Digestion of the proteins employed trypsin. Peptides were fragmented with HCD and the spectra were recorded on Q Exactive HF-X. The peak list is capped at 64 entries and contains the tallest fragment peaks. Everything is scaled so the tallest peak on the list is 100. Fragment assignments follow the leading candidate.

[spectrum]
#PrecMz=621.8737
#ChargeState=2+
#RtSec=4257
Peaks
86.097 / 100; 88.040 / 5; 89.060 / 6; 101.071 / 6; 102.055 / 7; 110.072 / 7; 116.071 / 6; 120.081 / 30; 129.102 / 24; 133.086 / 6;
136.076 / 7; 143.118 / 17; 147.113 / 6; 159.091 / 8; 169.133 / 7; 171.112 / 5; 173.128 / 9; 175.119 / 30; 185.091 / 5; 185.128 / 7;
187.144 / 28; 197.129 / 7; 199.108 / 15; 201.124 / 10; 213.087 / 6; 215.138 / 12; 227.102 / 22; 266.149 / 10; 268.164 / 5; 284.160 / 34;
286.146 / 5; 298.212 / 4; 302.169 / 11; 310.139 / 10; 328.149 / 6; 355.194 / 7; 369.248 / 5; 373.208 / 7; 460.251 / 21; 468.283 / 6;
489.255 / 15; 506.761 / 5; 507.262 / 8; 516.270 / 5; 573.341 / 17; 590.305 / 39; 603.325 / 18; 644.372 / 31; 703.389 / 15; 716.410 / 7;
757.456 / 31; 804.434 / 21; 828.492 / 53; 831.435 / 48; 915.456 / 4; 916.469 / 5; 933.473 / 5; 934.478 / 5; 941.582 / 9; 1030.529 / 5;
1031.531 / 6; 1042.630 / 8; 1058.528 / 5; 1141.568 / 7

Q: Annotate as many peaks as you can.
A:
175.119: y1
460.251: y4
573.341: y5
644.372: y6
757.456: y7
828.492: y8
941.582: y9
1042.630: y10
201.124: b2
302.169: b3
284.160: b3-H2O
468.283: b5-H2O
173.128: a2
143.118: int(LG-CO)
171.112: int(LG)
185.128: int(IA)
187.144: int(TI-CO)
197.129: int(TI-H2O)
215.138: int(TI)
298.212: int(IAL)
369.248: int(IALA)
373.208: int(STIA)
86.097: imm(L/I)
102.055: imm(E)

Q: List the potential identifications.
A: LSTIALALGVER
Probability correct: 0.99
Alternative assignments: nothing close

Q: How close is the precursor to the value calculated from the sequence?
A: From the calculated m/z, 621.8744, an error of -1.2 ppm follows.

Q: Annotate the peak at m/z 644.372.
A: The ion observed at m/z 644.372 is y6. It represents the last 6 residues (ALGVER), charge 1+.

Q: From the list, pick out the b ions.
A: b2 and b3.

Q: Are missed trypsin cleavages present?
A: No, none.